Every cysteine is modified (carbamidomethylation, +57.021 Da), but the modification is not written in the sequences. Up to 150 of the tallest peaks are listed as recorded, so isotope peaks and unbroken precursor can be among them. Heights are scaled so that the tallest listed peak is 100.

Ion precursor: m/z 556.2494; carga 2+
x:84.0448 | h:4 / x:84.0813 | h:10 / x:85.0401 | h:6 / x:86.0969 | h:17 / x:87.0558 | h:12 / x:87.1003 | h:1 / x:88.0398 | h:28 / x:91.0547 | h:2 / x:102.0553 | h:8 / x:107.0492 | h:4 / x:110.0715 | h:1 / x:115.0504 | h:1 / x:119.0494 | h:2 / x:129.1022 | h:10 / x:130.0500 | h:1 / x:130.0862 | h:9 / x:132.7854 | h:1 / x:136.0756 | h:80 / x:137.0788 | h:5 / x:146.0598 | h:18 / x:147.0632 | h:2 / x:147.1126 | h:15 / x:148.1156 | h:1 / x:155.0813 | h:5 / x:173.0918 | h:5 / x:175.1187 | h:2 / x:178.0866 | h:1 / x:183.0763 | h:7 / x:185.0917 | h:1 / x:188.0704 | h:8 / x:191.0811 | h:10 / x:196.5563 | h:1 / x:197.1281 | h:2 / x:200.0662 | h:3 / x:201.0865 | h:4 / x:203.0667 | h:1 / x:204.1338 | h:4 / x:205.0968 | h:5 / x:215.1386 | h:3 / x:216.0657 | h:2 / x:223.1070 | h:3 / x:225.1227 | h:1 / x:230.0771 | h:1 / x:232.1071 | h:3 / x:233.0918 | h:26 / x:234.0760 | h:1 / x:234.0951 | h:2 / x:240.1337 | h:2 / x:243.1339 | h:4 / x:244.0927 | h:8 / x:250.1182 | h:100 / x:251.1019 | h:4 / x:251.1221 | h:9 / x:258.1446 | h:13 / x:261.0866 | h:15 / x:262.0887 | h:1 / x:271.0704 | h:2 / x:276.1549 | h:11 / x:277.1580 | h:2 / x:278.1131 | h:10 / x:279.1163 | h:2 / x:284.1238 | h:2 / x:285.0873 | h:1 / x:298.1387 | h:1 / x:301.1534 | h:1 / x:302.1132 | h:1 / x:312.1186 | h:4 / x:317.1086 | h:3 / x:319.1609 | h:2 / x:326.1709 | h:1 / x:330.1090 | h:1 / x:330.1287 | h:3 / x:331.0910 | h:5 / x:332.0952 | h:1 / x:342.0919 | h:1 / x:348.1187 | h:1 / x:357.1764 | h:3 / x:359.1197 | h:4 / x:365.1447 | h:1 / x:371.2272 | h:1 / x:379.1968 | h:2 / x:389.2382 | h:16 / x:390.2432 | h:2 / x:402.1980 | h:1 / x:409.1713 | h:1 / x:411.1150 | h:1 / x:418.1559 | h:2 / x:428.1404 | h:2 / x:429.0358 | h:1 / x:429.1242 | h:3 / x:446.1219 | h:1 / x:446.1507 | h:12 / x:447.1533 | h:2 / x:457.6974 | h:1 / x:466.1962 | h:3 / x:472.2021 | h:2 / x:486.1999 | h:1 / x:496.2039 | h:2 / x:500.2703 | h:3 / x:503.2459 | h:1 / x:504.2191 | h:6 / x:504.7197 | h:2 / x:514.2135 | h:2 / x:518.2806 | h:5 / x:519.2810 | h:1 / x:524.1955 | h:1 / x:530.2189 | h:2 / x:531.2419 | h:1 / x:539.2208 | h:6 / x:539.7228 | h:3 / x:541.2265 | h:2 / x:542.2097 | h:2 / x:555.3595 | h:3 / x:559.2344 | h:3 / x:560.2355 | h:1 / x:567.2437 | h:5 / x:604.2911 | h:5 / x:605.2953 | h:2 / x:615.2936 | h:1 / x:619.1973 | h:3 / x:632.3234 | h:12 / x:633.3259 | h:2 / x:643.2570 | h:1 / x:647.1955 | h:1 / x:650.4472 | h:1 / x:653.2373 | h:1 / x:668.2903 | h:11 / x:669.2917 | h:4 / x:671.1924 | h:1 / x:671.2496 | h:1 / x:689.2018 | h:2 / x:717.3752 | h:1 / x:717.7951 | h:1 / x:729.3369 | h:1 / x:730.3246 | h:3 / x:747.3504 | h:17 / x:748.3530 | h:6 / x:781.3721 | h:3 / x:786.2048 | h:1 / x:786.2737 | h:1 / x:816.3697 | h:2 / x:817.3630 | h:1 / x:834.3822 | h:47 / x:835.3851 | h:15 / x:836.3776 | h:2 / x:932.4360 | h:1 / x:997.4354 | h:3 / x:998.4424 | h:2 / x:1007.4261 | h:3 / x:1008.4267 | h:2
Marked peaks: 147.1126 [y1 +K] | 276.1549 [y2 +E] | 389.2382 [y3 +L] | 518.2806 [y4 +E] | 632.3234 [y5 +N] | 747.3504 [y6 +D] | 834.3822 [y7 +S] | 278.1131 [b2 +NY] | 365.1447 [b3 +S] | 129.1022 [y1-18] | 130.0862 [y1-17] | 258.1446 [y2-18] | 371.2272 [y3-18] | 500.2703 [y4-18] | 615.2936 [y5-17] | 729.3369 [y6-18] | 730.3246 [y6-17] | 816.3697 [y7-18] | 817.3630 [y7-17] | 261.0866 [b2-17] | 348.1187 [b3-17] | 87.0558 [a1] | 250.1182 [a2] | 203.0667 [SD internal] | 215.1386 [EL-28 internal] | 223.1070 [YS-28 internal] | 225.1227 [EL-18 internal] | 230.0771 [DN internal] | 233.0918 [YS-18 internal] | 243.1339 [EL internal] | 244.0927 [NE internal] | 251.1019 [YS internal] | 317.1086 [SDN internal] | 357.1764 [NEL internal] | 359.1197 [DNE internal] | 446.1507 [SDNE internal] | 472.2021 [DNEL internal] | 84.0448 [immonium E-18] | 84.0813 [immonium K-17] | 86.0969 [immonium L/I] | 88.0398 [immonium D] | 102.0553 [immonium E] | 136.0756 [immonium Y] | 87.1003 [immonium L/I M+1] | 137.0788 [immonium Y M+1] | 148.1156 [y1 M+1] | 234.0951 [YS-18 internal M+1] | 251.1221 [a2 M+1] | 262.0887 [b2-17 M+1] | 277.1580 [y2 M+1] | 279.1163 [b2 M+1] | 390.2432 [y3 M+1] | 447.1533 [SDNE internal M+1] | 519.2810 [y4 M+1] | 633.3259 [y5 M+1] | 748.3530 [y6 M+1] | 835.3851 [y7 M+1]
Best candidate: NYSDNELEK
Confidence in the match: 0.99
Close rivals: nothing close
Mods: none; Calculated mass: 1110.4829 Da; Precursor error: +1.2 ppm; Matched intensity: 70%; Bonds covered: 7 of 8; Measured neutral mass: 1110.484 Da; Residues whose order the peaks leave open: N1-Y2

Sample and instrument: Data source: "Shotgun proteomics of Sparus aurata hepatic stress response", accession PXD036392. Organism(s): Sparus aurata. Digestion enzyme: trypsin. Mass spectrometer used: Q Exactive.